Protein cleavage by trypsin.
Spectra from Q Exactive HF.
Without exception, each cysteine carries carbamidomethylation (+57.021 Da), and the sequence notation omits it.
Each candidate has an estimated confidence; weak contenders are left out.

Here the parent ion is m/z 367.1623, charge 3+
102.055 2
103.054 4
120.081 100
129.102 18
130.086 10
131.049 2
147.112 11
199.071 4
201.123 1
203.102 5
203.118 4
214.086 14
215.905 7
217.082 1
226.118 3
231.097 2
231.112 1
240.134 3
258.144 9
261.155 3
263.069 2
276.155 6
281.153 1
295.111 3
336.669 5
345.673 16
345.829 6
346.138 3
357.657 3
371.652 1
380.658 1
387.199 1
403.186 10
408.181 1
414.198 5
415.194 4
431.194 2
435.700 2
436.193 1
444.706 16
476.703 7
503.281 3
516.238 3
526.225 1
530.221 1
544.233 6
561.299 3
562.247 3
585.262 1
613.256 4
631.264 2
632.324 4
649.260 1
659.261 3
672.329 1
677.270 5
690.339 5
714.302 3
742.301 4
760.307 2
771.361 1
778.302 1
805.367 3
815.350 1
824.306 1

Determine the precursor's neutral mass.
It comes to 1098.465 Da, via (m/z − 1.00728) × 3.

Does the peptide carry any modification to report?
Yes (oxidation on M2).

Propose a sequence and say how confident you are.
1) FM[Oxidation]DEREEK | 99%

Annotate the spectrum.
{"y1": 147.112, "y2": 276.155, "y3^2": 203.102, "y4": 561.299, "y4^2": 281.153, "y5": 690.339, "y5^2": 345.673, "y6": 805.367, "y6^2": 403.186, "y7^2": 476.703, "b2": 295.111, "y1-H2O": 129.102, "y1-NH3": 130.086, "y2-H2O": 258.144, "y5-H2O": 672.329, "y5-H2O^2": 336.669, "y7-CH4SO^2": 444.706, "b2-CH4SO": 231.112, "b3-CH4SO": 346.138, "b5-H2O": 677.270, "precursor-CH4SO^3": 345.829, "int(M[Oxidation]D)": 263.069, "int(ERE)": 415.194, "int(DERE)": 530.221, "int(EREE)": 544.233, "E immonium": 102.055, "F immonium": 120.081}

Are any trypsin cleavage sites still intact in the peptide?
It contains 1, located after R5.